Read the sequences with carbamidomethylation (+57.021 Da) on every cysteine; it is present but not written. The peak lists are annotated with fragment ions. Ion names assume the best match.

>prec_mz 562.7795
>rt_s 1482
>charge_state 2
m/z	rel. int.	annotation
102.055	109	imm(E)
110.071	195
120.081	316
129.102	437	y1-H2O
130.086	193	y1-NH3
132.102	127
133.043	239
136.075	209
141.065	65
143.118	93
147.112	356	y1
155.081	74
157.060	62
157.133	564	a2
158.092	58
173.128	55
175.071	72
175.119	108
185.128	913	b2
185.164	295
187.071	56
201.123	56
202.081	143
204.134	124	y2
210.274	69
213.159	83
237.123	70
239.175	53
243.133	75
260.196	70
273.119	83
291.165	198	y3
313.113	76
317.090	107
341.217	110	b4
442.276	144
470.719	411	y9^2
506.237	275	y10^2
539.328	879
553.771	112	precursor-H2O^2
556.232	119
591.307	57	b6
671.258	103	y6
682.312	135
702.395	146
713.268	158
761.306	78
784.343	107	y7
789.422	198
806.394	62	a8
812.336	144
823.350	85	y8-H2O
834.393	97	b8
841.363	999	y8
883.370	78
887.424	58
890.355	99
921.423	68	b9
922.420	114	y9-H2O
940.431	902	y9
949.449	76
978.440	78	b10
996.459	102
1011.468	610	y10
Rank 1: IAVGIDNESGK, carrying a sodium ion in place of a proton (+21.982 Da) at an undetermined site 90%
Protein match: DELTA-actitoxin-Afr1a (B9W5G6)
Location: 33-43
Measured neutral mass: 1123.544 Da

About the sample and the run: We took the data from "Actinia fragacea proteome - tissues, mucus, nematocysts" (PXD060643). Biological source: Actinia fragacea. The proteins underwent trypsin digestion. MS/MS on Q Exactive HF, fragmentation by HCD.